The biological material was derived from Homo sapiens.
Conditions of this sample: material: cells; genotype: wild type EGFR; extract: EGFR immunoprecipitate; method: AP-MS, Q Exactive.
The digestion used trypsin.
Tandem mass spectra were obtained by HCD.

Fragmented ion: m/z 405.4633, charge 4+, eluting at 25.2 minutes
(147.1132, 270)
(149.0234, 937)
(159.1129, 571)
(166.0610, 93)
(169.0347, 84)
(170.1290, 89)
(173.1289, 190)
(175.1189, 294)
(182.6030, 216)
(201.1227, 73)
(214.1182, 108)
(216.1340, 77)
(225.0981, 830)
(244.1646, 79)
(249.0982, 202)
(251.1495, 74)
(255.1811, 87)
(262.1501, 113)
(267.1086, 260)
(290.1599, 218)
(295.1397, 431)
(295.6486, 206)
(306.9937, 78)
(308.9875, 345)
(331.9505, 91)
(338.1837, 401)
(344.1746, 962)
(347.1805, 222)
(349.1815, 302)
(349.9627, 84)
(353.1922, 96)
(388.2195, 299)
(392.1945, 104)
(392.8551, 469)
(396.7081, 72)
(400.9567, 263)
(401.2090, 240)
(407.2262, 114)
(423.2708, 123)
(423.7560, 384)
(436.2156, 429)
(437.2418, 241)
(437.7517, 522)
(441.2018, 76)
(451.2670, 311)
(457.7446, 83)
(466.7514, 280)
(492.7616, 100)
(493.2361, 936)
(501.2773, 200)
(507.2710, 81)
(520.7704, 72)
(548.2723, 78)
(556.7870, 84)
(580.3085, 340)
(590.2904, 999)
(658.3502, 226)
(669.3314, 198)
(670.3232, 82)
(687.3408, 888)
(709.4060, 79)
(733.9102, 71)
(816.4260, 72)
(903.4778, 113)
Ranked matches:
  HSLIEHSKPPGSSSR [very high, 99%]
Molecular formula: C68H111N23O23; Error: +1.1 ppm; Species: Homo sapiens; Neutral mass: 1617.824 Da
Fragment annotation: {"175.12": "y1", "262.15": "y2", "349.18": "y3", "436.22": "y4", "493.24": "y5", "590.29": "y6", "295.65": "y6^2", "687.34": "y7", "344.17": "y7^2", "347.18": "y10^3", "225.10": "b2", "338.18": "b3", "451.27": "b4", "580.31": "b5", "466.75": "b8^2", "669.33": "y7-H2O", "457.74": "b8-H2O^2", "423.27": "a4", "400.96": "p-H2O^4", "401.21": "p-NH3^4", "173.13": "int. SL-CO", "201.12": "int. SL", "216.13": "int. SK", "249.10": "int. EH-H2O", "267.11": "int. EH", "353.19": "int. HSK"}